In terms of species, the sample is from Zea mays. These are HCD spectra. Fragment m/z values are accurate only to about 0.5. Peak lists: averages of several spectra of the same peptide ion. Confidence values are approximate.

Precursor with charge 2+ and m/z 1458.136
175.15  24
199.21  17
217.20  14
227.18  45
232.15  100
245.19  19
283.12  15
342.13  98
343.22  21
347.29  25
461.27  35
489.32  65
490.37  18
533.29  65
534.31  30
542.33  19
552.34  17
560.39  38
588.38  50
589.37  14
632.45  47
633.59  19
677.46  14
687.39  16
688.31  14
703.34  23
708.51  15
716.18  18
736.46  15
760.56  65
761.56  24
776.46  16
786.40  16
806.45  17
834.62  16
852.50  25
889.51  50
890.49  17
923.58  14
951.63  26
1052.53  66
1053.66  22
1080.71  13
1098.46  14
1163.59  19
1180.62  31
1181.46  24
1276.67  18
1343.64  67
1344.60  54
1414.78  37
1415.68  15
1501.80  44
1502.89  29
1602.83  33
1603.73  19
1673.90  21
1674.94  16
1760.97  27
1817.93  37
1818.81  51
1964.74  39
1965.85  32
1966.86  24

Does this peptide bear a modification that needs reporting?
Nope.

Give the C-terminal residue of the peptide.
The residue is arginine (R).

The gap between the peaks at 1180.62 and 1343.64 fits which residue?
A residue mass of 163.06, that of tyrosine (Y), matches the observed gap of 163.02.

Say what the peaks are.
[(175.15, "y_1 +R"), (232.15, "y_2 +G"), (347.29, "y_3 +D"), (533.29, "y_5 +GE"), (632.45, "y_6 +V"), (703.34, "y_7 +A"), (760.56, "y_8 +G"), (889.51, "y_9 +E"), (1052.53, "y_10 +Y"), (1180.62, "y_11 +Q"), (1343.64, "y_12 +Y"), (1501.80, "y_14 +SA"), (1602.83, "y_15 +T"), (1673.90, "y_16 +A"), (1760.97, "y_17 +S"), (1817.93, "y_18 +G"), (1276.67, "y_24++"), (217.20, "b_2 +SE"), (461.27, "b_4 +FP"), (852.50, "b_7 +EDF"), (951.63, "b_8 +V"), (1098.46, "b_9 +F"), (199.21, "b_2-H2O"), (687.39, "b_6-H2O"), (1080.71, "b_9-H2O"), (677.46, "a_6"), (923.58, "a_8"), (1163.59, "y_11-NH3 or y_22++"), (1414.78, "y_13 or b_13"), (534.31, "y_5 isotope"), (633.59, "y_6 isotope"), (761.56, "y_8 isotope"), (890.49, "y_9 isotope"), (1053.66, "y_10 isotope"), (1181.46, "y_11 isotope"), (1344.60, "y_12 isotope"), (1502.89, "y_14 isotope"), (1603.73, "y_15 isotope"), (1674.94, "y_16 isotope"), (1818.81, "y_18 isotope")]

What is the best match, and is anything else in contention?
SEFPEDFVFGSATSAYQYEGAVGEDGR
Confidence: 99%
Also possible: n/a

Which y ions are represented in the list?
y1, y2, y3, y5, y6, y7, y8, y9, y10, y11, y12, y14, y15, y16, y17, y18 and y24.

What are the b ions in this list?
b2, b4, b7, b8 and b9.